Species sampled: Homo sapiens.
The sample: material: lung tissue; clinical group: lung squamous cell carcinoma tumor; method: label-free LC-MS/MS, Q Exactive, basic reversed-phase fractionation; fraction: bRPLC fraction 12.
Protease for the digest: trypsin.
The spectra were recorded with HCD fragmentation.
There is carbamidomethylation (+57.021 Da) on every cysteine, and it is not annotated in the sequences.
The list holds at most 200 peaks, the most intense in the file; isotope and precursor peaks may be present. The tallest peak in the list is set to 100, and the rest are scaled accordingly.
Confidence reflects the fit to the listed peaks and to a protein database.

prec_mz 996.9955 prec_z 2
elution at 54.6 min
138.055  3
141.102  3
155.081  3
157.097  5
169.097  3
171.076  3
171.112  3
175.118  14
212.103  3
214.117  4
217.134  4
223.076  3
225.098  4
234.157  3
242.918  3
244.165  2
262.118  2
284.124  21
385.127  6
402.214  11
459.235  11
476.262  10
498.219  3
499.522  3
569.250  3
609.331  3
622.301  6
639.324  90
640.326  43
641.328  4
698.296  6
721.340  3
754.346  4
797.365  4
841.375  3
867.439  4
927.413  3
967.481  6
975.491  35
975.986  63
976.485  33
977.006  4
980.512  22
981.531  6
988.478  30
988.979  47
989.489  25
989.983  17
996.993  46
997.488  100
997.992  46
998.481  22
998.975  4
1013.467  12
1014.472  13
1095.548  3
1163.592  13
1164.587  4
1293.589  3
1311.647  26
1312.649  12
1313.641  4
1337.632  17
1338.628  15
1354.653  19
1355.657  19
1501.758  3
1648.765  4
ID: (carb)-LGNPTRSEDLLDYGPFR
Chance of being right: 0.99
Modifications: carbamylation on the N-terminus | Matched intensity: 66% | Bonds covered: 9 of 16 | Protein: Dolichyl-diphosphooligosaccharide--protein glycosyltransferase subunit 1 (RPN1, P04843) | Protein positions: 188-204 | Measured neutral mass: 1991.976 Da | Order not shown by the fragments: N3-E8, G14-F16
Ions assigned: 175.118 y1, 476.262 y4, 639.324 y5, 754.346 y6, 867.439 y7, 980.512 y8, 1095.548 y9, 157.097 b1, 214.117 b2, 1013.467 b9, 1354.653 b12, 402.214 y3-NH3, 459.235 y4-NH3, 622.301 y5-NH3, 1293.589 y11-H2O, 1648.765 y14-NH3, 1337.632 b12-NH3, 988.478 prec-NH3++, 996.993 prec++, 155.081 internal-GP, 212.103 internal-NP, 640.326 y5 13C, 641.328 y5 13C2, 988.979 prec-NH3++ 13C, 989.489 prec-NH3++ 13C2, 989.983 prec-NH3++ 13C3, 997.488 prec++ 13C, 997.992 prec++ 13C2, 1014.472 b9 13C, 1338.628 b12-NH3 13C, 1355.657 b12 13C